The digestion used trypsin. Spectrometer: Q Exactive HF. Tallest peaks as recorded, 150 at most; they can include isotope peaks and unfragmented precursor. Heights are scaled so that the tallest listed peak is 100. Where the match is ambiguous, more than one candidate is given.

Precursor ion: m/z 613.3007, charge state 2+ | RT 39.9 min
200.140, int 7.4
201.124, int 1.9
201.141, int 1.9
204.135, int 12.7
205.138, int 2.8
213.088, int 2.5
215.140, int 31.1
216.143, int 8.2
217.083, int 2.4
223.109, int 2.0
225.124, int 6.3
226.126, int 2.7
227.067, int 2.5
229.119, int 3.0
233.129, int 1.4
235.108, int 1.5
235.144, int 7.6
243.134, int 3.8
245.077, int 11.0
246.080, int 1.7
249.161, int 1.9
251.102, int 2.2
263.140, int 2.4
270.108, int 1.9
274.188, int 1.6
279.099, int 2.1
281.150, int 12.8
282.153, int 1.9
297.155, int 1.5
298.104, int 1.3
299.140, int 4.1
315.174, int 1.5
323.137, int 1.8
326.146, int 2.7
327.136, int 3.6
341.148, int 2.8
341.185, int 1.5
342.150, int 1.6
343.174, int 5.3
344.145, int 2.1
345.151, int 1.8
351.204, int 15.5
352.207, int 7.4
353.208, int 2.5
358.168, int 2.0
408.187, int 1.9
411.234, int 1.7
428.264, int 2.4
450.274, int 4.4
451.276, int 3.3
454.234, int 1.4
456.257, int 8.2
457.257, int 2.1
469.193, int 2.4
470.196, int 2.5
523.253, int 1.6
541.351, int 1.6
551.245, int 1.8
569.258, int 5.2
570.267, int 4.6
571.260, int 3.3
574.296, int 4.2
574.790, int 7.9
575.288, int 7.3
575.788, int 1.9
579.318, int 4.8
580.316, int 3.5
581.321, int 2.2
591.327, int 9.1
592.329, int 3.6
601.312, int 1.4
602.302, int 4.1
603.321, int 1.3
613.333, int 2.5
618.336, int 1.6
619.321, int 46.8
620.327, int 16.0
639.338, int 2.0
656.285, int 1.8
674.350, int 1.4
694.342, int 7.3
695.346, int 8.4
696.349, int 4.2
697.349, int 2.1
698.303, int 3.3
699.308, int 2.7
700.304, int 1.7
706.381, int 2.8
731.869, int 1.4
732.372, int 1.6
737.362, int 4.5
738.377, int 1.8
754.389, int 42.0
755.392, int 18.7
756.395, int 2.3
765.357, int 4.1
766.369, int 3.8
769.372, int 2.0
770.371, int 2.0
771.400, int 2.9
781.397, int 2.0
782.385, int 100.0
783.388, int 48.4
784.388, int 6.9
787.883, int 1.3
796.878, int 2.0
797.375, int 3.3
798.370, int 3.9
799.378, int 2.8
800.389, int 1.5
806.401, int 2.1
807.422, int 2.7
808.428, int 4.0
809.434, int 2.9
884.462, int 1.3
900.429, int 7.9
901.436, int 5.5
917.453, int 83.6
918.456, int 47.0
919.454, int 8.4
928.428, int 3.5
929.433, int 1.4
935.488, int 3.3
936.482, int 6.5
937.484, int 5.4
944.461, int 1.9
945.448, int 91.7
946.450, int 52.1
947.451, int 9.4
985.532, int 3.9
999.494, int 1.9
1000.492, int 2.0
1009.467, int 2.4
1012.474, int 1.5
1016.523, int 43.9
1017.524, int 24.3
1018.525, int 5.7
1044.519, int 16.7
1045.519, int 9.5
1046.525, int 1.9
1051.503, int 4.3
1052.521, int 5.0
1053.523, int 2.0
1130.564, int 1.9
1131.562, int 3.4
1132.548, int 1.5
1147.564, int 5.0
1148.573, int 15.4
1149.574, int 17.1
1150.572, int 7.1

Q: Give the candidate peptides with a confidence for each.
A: RGEIYYYVY, 0.99

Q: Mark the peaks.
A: 263.140 -> y2-H2O+ | 281.150 -> y2+ | 282.153 -> y2+ iso1 | 326.146 -> b3-NH3+ | 343.174 -> b3+ | 428.264 -> a4+ | 456.257 -> b4+ | 457.257 -> b4+ iso1 | 569.258 -> int(EIYY) | 591.327 -> a5+ | 592.329 -> a5+ iso1 | 601.312 -> b5-H2O+ | 619.321 -> b5+ | 620.327 -> b5+ iso1 | 754.389 -> a6+ | 755.392 -> a6+ iso1 | 756.395 -> a6+ iso2 | 765.357 -> b6-NH3+ | 782.385 -> b6+ | 783.388 -> b6+ iso1 | 784.388 -> b6+ iso2 | 917.453 -> a7+ | 918.456 -> a7+ iso1 | 919.454 -> a7+ iso2 | 928.428 -> b7-NH3+ | 929.433 -> b7-NH3+ iso1 | 945.448 -> b7+ | 946.450 -> b7+ iso1 | 947.451 -> b7+ iso2 | 1012.474 -> y7+ | 1016.523 -> a8+ | 1017.524 -> a8+ iso1 | 1018.525 -> a8+ iso2 | 1044.519 -> b8+ | 1045.519 -> b8+ iso1 | 1046.525 -> b8+ iso2

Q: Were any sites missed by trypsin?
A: 1, C-terminal to R1.

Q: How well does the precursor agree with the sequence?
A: A theoretical m/z of 613.2980 puts the error at +4.3 ppm.